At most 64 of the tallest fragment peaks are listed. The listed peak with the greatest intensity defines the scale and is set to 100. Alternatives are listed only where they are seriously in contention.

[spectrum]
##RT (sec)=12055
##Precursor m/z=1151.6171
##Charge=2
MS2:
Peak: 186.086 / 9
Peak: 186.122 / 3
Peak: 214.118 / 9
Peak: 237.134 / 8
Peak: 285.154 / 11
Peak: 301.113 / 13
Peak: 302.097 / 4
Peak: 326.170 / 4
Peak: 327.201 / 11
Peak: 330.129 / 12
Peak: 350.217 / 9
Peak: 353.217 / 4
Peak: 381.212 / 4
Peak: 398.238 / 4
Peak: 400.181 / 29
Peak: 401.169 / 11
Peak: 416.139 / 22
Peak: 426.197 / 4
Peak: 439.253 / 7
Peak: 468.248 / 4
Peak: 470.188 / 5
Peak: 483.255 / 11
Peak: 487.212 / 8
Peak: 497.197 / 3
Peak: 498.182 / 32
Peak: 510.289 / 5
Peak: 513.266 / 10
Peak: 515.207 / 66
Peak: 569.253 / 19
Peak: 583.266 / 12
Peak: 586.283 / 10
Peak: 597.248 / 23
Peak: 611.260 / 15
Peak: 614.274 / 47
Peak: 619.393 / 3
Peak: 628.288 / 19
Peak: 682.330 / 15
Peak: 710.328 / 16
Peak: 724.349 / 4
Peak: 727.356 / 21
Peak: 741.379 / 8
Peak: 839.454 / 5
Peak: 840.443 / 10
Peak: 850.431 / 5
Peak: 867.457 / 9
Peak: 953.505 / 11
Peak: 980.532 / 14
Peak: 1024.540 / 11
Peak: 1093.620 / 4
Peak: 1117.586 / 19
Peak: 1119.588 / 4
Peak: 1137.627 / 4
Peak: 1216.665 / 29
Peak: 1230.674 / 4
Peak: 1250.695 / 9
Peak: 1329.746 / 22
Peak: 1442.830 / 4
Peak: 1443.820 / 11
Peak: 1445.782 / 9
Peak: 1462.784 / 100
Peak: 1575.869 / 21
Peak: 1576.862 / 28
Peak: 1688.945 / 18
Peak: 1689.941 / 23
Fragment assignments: AN internal 186.086 | NV-CO internal 186.122 | NV internal 214.118 | HV internal 237.134 | ANV internal 285.154 | DAN internal 301.113 | DDA internal 302.097 | IPD internal 326.170 | NVI internal 327.201 | b(3) 330.129 | VIH internal 350.217 | ANVI internal 398.238 | DANV internal 400.181 | b(4) 401.169 | DDAN internal 416.139 | IIPD internal 439.253 | y(4) 483.255 | a(5) 487.212 | b(5)-H2O 497.197 | b(5)-NH3 498.182 | PDILA internal 510.289 | b(5) 515.207 | a(6) 586.283 | b(6)-NH3 597.248 | b(6) 614.274 | b(7)-NH3 710.328 | b(7) 727.356 | b(8) 840.443 | y(9) 953.505 | y(10) 1024.540 | y(11) 1137.627 | y(12) 1250.695 | y(14)-NH3 1445.782 | y(14) 1462.784 | y(15) 1575.869 | y(15) isotope 1576.862 | y(16) 1688.945 | y(16) isotope 1689.941
Sequence: VDDANVIIPDILASNGVIHVID
Probability: 0.99
Theoretical neutral mass: 2301.2216 Da | Mass error: -0.9 ppm | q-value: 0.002 | Observed mass: 2301.220 Da | Specificity: one end was not made by the enzyme

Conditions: Conditions of this sample: organism: Trichodesmium; material: colonies of mixed morphology; setting: open ocean surface, subtropical Atlantic; extract: SDS protein extract, tryptic digest. enzyme=trypsin. For these measurements the instrument was Q Exactive HF.